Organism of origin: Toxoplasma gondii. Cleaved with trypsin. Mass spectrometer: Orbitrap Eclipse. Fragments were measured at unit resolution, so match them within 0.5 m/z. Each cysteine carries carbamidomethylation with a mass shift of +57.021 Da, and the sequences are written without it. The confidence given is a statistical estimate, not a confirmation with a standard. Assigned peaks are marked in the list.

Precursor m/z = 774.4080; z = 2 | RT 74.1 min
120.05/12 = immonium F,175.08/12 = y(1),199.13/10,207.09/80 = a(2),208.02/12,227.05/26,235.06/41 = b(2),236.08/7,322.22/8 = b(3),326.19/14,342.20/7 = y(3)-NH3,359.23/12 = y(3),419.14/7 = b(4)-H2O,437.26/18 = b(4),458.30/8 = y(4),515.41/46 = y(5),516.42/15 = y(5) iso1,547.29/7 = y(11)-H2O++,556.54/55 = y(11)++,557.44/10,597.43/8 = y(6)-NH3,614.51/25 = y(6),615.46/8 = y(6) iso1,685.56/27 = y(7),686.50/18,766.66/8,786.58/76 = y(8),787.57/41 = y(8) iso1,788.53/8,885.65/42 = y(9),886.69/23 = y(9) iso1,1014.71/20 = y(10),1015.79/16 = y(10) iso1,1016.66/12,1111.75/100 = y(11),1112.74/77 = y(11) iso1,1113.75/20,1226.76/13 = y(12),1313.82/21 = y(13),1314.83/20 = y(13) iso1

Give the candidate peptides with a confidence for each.
SFSDPEVTAVGVLAR, 0.99